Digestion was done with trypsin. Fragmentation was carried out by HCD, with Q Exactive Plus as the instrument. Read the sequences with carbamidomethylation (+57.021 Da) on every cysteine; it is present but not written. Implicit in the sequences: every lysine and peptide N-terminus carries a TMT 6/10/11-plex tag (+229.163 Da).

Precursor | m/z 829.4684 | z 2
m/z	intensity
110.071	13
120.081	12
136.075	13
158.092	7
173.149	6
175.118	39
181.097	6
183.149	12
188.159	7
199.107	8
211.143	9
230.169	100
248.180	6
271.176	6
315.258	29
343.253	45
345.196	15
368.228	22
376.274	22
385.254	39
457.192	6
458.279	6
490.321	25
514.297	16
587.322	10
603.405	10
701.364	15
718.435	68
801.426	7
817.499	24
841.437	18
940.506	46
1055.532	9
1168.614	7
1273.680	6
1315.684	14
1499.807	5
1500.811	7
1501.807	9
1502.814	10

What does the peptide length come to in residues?
12 residues.

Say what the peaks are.
120.081: F immonium, 158.092: y1-NH3, 175.118: y1, 181.097: int PT-H2O, 183.149: int PL-CO, 199.107: int PT, 211.143: int PL, 230.169: tag ion, 271.176: y2-NH3, 315.258: a1, 343.253: b1, 368.228: y3-NH3, 385.254: y3, 457.192: int PTEE, 490.321: b2, 514.297: y4, 603.405: b3, 718.435: b4, 817.499: b5, 841.437: y7, 940.506: y8, 1055.532: y9, 1168.614: y10, 1273.680: b9, 1315.684: y11

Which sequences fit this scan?
1. LFLDVPTEEPLR (99%)

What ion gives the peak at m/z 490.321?
It is b2 at m/z 490.321: the first 2 residues (LF), charge 1+.

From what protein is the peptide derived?
GRAM domain-containing protein 2B (Gramd2b, Q6PEM6), residues 128 to 139.

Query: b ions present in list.
b1, b2, b3, b4, b5 and b9.